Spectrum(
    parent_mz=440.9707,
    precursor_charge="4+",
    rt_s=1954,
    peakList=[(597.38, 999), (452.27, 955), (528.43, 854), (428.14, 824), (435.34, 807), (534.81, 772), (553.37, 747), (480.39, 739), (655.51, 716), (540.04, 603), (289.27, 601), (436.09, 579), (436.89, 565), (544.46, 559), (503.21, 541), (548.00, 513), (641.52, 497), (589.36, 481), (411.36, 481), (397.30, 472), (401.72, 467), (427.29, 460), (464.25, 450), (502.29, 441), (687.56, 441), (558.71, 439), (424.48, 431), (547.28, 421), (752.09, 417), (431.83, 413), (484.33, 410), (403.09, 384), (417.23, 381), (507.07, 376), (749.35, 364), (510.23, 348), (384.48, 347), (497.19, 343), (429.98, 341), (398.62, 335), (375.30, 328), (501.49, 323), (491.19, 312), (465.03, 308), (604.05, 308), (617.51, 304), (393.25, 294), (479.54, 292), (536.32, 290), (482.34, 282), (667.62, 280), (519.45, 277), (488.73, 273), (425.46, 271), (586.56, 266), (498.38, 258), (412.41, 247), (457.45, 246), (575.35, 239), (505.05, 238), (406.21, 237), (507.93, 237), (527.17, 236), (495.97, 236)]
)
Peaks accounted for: 289.27 = y3; 452.27 = y4; 589.36 = y5; 749.35 = y6; 488.73 = y8++; 553.37 = y9++; 617.51 = y10++; 427.29 = b4; 528.43 = b5; 393.25 = b7++; 457.45 = b8++; 507.07 = b9++; 655.51 = b11++
Candidate peptides:
- NRGVTKEQVC(cam)HYGGR (prob. 0.99)
PTMs: carbamidomethylation on C10
Calculated mass: 1759.8536 Da
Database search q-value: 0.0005
Protein's organism: Pogona vitticeps
Residues whose order the peaks leave open: N1-V4, G13-R15

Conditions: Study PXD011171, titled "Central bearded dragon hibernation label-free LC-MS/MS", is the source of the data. The biological source of the sample is Pogona vitticeps. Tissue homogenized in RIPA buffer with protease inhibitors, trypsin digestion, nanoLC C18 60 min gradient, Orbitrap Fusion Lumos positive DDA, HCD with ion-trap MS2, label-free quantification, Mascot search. Digestion: trypsin. Run on Orbitrap Fusion Lumos. The fragment scans are low resolution (about ±0.5 m/z).